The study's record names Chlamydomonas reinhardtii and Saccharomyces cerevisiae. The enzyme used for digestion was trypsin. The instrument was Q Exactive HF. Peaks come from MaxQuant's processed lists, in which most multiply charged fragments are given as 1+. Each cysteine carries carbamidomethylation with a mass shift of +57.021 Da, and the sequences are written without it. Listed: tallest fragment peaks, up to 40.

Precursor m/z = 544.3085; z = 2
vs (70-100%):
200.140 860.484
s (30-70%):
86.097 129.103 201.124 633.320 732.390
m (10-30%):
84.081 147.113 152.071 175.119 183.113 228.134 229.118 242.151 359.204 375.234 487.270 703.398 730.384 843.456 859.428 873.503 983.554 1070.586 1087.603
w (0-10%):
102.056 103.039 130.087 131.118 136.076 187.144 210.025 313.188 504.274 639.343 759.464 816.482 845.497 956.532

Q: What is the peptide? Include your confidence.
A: NIKVEETVR (0.99)

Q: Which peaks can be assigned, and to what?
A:
- y(1) +R, 175.119
- y(3) +TV, 375.234
- y(4) +E, 504.274
- y(5) +E, 633.320
- y(6) +V, 732.390
- y(7) +K, 860.484
- b(2) +NI, 228.134
- y(7)-17, 843.456
- y(8)-17, 956.532
- a(2), 200.140
- int(TV-18), 183.113
- int(TV), 201.124
- int(VE), 229.118
- immonium K-17, 84.081
- immonium L/I, 86.097
- immonium E, 102.056

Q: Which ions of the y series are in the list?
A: y1, y3, y4, y5, y6 and y7.

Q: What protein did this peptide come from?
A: Coatomer subunit alpha (COP1, P53622, Saccharomyces cerevisiae), residues 450 to 458.